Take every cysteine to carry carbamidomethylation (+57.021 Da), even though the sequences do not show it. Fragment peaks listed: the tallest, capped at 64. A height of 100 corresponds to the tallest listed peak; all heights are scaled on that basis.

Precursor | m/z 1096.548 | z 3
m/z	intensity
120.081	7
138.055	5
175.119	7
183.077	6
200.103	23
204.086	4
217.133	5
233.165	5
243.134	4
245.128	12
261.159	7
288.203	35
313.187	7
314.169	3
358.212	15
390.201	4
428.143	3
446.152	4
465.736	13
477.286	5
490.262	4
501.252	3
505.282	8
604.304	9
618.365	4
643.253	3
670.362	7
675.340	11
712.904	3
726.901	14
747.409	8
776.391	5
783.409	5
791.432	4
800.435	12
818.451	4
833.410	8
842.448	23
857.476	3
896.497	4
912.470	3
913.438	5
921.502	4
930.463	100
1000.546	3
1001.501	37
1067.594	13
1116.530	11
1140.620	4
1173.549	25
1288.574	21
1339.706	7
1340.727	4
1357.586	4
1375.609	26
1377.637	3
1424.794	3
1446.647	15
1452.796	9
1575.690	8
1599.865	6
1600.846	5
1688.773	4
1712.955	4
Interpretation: AQLSQGTRPGVPFLFLEASDGDAPGTANSDLR [99%]
Molecular formula: C142H223N41O49 | Calculated mass: 3286.6218 Da | Explained intensity: 88% | Bonds covered: 21 of 31 | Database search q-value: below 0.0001 | Protein: Cadherin-16 (Cdh16, O88338) | Location: 135-166 | Precursor neutral mass: 3286.622 Da | Order not shown by the fragments: A1-Q2, S4-R8, P9-F13, S29-D30
Fragment assignments: 175.119: y1 | 288.203: y2 | 490.262: y4 | 604.304: y5 | 675.340: y6 | 776.391: y7 | 833.410: y8 | 930.463: y9 | 465.736: y9 2+ | 1001.501: y10 | 501.252: y10 2+ | 1116.530: y11 | 1173.549: y12 | 1288.574: y13 | 1375.609: y14 | 1446.647: y15 | 1575.690: y16 | 1688.773: y17 | 200.103: b2 | 313.187: b3 | 842.448: b8 | 1339.706: b13 | 670.362: b13 2+ | 1452.796: b14 | 726.901: b14 2+ | 1599.865: b15 | 800.435: b15 2+ | 1712.955: b16 | 921.502: b17 2+ | 913.438: y9-NH3 | 1357.586: y14-H2O | 183.077: b2-NH3 | 791.432: b15-H2O 2+ | 1424.794: a14 | 217.133: internal PF-CO | 233.165: internal FL-CO | 243.134: internal LE | 245.128: internal PF | 261.159: internal FL | 314.169: internal LEA | 358.212: internal PFL | 390.201: internal FLE | 505.282: internal PFLF | 618.365: internal PFLFL | 747.409: internal PFLFLE | 120.081: imm(F)

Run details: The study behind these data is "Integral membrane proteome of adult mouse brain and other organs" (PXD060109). The sample analysed here came from Mus musculus. Recorded for this sample: genotype: wild type; material: kidney; extract: integral membrane fraction (carbonate-extracted); time: adult. Enzymatic digestion was performed using trypsin.